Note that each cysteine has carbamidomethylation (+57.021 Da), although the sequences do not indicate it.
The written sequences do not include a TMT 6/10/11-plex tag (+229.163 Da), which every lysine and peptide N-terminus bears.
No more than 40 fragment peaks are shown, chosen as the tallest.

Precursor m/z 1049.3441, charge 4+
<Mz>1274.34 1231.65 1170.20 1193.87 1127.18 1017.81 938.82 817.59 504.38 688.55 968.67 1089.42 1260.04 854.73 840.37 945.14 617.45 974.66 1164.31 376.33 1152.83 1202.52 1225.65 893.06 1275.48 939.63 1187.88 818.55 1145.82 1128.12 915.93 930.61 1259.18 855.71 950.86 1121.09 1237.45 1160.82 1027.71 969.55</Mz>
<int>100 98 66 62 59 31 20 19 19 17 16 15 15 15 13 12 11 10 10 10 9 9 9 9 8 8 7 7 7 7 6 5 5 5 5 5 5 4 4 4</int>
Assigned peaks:
* 376.33 = y1 +K
* 504.38 = y2 +Q
* 617.45 = y3 +L
* 688.55 = y4 +A
* 817.59 = y5 +E
* 930.61 = y6 +L
* 1145.82 = y8 +TN
* 854.73 = b9^2
* 938.82 = b11^2 +PA
* 1259.18 = b18^2
* 974.66 = b23^3
* 1027.71 = y7-NH3
* 818.55 = y5+i
Matches: {"KKPTPIQLNPAPDGSAVN[Deamidated]GTSSAETNLEALQK": "low", "KKPTPIQLNPAPDGSAVNGTSSAETNLEALQK at M+1": "very low", "KKPTPIQLN[Deamidated]PAPDGSAVNGTSSAETNLEALQK": "very low"}

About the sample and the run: Sample: Homo sapiens. Sample details: run type: fraction series; strain: Jurkat; material: cells; health: T-cell acute lymphoblastic leukemia cell line; time: 4 hours; tmt channels: vehicle (DMSO) x3, ALV1 1 µM, ALV2 1 µM; fraction: 14. Digestion: trypsin. MS/MS on Orbitrap Fusion Lumos, fragmentation by CID. Fragment masses are of low resolution, good to about 0.5 m/z.